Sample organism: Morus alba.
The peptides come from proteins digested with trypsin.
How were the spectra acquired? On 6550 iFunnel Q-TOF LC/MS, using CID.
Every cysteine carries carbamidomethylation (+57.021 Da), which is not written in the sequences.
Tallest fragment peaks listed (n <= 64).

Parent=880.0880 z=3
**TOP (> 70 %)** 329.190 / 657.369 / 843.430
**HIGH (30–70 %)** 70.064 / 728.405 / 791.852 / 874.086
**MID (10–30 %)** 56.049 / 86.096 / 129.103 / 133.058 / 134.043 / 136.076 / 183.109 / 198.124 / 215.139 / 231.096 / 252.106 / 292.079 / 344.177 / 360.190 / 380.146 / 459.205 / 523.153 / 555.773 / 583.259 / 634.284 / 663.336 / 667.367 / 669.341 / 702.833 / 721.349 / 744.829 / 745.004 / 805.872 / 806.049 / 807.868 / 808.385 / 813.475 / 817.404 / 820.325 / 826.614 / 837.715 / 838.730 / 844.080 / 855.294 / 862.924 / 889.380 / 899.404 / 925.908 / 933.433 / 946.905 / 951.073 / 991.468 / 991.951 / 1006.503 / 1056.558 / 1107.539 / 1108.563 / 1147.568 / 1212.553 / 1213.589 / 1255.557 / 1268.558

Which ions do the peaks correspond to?
m/z 657.369: y6
m/z 329.190: y6^2
m/z 728.405: y7
m/z 843.430: y8
m/z 1006.503: y9
m/z 1107.539: y10
m/z 634.284: y11^2
m/z 791.852: y14^2
m/z 1212.553: y21^2
m/z 215.139: b2
m/z 344.177: b3
m/z 459.205: b4
m/z 813.475: b7
m/z 1056.558: b9
m/z 667.367: b6-H2O
m/z 807.868: b14-H2O^2
m/z 808.385: b14-NH3^2
m/z 874.086: precursor-H2O^3
m/z 231.096: internal-TE
m/z 292.079: internal-MC
m/z 380.146: internal-TYD
m/z 70.064: imm(P)
m/z 86.096: imm(L/I)
m/z 136.076: imm(Y)

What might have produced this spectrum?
{"LTEDILKENPSMCTYDAPSLNAR": "firm"}

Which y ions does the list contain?
y6, y7, y8, y9, y10, y11, y14 and y21.

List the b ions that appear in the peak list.
b2, b3, b4, b7 and b9.